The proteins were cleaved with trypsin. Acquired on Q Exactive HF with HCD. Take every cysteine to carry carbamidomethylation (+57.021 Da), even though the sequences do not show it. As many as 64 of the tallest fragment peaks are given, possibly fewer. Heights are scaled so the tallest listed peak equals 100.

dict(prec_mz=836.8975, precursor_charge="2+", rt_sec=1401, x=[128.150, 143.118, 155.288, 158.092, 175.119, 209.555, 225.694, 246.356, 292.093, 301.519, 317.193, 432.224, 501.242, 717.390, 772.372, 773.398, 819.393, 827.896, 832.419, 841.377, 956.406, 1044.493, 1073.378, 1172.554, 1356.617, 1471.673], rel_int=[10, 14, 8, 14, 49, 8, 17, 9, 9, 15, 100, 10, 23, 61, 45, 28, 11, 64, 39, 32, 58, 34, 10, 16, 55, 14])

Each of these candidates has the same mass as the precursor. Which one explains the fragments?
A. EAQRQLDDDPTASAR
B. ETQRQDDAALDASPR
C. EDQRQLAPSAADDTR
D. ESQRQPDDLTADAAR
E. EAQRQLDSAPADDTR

Best fit: D
For the b and y ions, the match counts are 2 for A, 2 for B, 2 for C, 12 for D and 2 for E.

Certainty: confident, 99%
Marked peaks: y1-17 at 158.092; y1 at 175.119; y3 at 317.193; y4 at 432.224; b4 at 501.242; y7 at 717.390; y14^2 at 772.372; p-18^2 at 827.896; y8 at 832.419; b7 at 841.377; b8 at 956.406; y10 at 1044.493; y11 at 1172.554; b12 at 1356.617